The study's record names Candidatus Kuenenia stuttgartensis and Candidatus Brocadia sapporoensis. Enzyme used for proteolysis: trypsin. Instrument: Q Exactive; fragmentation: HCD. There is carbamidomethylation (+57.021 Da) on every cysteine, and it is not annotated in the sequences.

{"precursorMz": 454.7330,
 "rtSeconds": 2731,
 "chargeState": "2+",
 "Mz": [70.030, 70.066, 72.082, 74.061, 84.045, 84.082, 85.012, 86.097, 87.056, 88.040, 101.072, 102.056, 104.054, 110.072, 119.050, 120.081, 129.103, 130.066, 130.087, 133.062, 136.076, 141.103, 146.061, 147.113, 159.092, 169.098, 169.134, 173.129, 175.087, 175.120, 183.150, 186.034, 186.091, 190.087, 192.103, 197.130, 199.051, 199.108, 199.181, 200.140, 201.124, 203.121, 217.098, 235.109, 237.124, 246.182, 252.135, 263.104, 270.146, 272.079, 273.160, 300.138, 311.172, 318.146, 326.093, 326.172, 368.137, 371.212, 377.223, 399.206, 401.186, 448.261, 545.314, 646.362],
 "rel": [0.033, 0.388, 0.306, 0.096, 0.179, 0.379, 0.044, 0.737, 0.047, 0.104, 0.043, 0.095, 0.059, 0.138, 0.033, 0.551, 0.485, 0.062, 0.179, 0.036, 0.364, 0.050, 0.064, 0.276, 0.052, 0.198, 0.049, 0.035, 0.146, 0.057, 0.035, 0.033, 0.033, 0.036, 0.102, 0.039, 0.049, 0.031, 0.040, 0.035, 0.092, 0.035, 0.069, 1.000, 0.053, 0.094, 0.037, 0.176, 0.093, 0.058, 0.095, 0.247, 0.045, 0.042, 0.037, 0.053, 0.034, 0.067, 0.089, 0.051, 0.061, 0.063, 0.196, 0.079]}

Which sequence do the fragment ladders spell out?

The precursor appears at m/z 454.7330 with charge 2+; its neutral mass is 907.451 Da.

Stepping through the y ions from the C-terminus, beginning from water plus a proton (19.018):
y1 147.113: +128.095 = K
y2 246.182: +99.069 = V
y3 377.223: +131.041 = M
y4 448.261: +71.038 = A
y5 545.314: +97.053 = P
y6 646.362: +101.048 = T
What is left from the last y ion to MH+: 262.10 = a gap (could be D + F, or M + M, in either order)

Combined: {262.10}TPAMVK. These steps give only the mass of each gap.

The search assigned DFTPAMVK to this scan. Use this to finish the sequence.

262.10 Da is DF, whose residues add up to 262.095.
Peptide mass: 907.447 Da (calculated).

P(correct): 0.99
Labelled peaks:
- 70.066: immonium P
- 72.082: immonium V
- 74.061: immonium T
- 84.082: immonium K-NH3
- 88.040: a1
- 104.054: immonium M
- 120.081: immonium F
- 129.103: y1-H2O
- 130.087: y1-NH3
- 141.103: internal PA-CO
- 147.113: y1
- 169.098: internal PA
- 199.108: internal TP
- 235.109: a2
- 246.182: y2
- 252.135: internal TPA-H2O
- 263.104: b2
- 270.146: internal TPA
- 273.160: y5²⁺
- 300.138: internal PAM
- 377.223: y3
- 399.206: internal PAMV
- 401.186: internal TPAM
- 448.261: y4
- 545.314: y5
- 646.362: y6